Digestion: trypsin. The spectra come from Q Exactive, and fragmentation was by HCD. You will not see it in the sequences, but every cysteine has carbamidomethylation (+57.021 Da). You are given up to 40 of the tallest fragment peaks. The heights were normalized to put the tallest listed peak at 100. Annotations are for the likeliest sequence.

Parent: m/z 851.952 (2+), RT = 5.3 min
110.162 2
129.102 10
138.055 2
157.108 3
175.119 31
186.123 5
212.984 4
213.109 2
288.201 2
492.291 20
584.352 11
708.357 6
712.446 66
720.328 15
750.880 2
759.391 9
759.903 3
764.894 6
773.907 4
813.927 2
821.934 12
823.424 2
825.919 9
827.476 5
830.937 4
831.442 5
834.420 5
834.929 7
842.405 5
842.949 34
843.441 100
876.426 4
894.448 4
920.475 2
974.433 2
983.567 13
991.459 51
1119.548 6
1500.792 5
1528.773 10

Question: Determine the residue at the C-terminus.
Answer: Arginine, R.

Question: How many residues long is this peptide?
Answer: 15 residues in total.

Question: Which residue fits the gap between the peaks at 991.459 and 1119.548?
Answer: Gap of 128.089 observed, consistent with residue mass 128.095 for lysine (K).

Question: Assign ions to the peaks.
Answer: y1 +R at 175.119; y2 +I at 288.201; y5 +PAQ at 584.352; y6 +K at 712.446; y7 +D at 827.476; y8 +R at 983.567; y8(2+) at 492.291; y13(2+) at 759.391; b2 +GK at 186.123; b7 at 720.328; b8 +R at 876.426; b9 +D at 991.459; b10 +K at 1119.548; b13(2+) +PAQ at 708.357; b14 +I at 1528.773; b14(2+) at 764.894; y1-H2O at 157.108; y13-NH3(2+) at 750.880; b9-NH3 at 974.433; a14 at 1500.792; prec-H2O(2+) at 842.949; prec-NH3(2+) at 843.441

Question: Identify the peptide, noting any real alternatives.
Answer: {"GKGAYQDRDKPAQIR": "99%"}

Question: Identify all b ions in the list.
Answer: b2, b7, b8, b9, b10, b13 and b14.